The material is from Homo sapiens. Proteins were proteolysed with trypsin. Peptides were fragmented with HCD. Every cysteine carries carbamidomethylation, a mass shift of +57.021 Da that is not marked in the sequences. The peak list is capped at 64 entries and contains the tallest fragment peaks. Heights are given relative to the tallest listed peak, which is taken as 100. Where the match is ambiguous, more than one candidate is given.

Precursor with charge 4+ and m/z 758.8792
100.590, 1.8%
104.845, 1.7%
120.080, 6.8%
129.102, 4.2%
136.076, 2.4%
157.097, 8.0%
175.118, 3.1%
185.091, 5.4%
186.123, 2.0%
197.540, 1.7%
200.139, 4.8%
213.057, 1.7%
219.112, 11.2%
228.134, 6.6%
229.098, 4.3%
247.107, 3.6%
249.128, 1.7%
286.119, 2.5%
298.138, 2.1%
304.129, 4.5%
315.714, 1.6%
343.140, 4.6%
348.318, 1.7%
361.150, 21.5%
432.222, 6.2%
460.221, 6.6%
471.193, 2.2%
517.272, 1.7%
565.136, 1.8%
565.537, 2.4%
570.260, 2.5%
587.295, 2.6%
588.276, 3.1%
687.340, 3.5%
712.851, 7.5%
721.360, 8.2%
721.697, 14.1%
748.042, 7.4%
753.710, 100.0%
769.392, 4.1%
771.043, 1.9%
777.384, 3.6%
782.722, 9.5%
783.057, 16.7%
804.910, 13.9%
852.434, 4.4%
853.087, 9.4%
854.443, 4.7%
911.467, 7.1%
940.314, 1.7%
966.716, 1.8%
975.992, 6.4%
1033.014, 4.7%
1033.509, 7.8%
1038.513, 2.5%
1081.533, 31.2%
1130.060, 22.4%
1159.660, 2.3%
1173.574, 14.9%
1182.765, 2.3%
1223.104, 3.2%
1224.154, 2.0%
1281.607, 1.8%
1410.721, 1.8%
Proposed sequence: [+42.0106]-GFGGVQVSPPNENVAIHNPFRPWWER
ID confidence: 99%
Calculated monoisotopic mass: 3031.4842 Da
Precursor neutral mass: 3031.488 Da
Labelled peaks: 175.12 [y1], 587.30 [y8^2], 712.85 [y10^2], 769.39 [y11^2], 804.91 [y12^2], 854.44 [y13^2], 911.47 [y14^2], 975.99 [y15^2], 1033.01 [y16^2], 1081.53 [y17^2], 721.36 [y17^3], 1130.06 [y18^2], 753.71 [y18^3], 782.72 [y19^3], 1223.10 [y20^2], 247.11 [b2], 304.13 [b3], 361.15 [b4], 460.22 [b5], 588.28 [b6], 687.34 [b7], 229.10 [b2-H2O], 286.12 [b3-H2O], 343.14 [b4-H2O], 570.26 [b6-H2O], 219.11 [a2], 432.22 [a5], 129.10 [int(GV-CO)], 157.10 [int(GV)], 185.09 [int(SP)], 200.14 [int(VQ-CO)], 228.13 [int(VQ)], 120.08 [F immonium], 721.70 [y17^3 13C], 783.06 [y19^3 13C], 1033.51 [y16^2 13C]